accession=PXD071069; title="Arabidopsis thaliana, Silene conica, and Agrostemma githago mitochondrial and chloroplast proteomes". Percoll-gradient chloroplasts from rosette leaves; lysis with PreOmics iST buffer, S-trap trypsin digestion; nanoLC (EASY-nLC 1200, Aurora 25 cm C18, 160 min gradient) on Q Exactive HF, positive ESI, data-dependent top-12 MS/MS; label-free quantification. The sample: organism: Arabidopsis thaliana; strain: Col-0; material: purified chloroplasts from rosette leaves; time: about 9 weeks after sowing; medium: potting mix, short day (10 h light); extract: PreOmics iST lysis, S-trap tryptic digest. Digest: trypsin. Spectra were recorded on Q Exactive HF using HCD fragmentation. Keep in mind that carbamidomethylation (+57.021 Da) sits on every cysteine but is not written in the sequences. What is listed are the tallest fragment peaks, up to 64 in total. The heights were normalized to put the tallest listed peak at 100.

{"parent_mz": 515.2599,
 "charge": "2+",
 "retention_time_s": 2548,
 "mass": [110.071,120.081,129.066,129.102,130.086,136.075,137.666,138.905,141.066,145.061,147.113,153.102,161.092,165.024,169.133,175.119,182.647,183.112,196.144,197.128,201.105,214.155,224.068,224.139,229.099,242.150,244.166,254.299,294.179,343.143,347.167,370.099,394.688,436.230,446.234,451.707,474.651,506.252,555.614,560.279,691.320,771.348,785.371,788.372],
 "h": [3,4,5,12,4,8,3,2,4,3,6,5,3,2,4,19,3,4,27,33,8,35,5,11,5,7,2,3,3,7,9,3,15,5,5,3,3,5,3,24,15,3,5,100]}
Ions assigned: y1 (175.119), y3 (347.167), y4 (446.234), y5 (560.279), y6 (691.320), y7 (788.372), y7²⁺ (394.688), b2 (242.150), y7-NH3 (771.348), b2-H2O (224.139), a2 (214.155), precursor-H2O²⁺ (506.252), internal-PM-CO (201.105), internal-PM (229.099), internal-PMN (343.143)
Best hit: QLPMNVGDR (99%)
Chemical formula: C42H72N14O14S | Matched intensity: 61% | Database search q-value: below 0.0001 | Precursor neutral mass: 1028.505 Da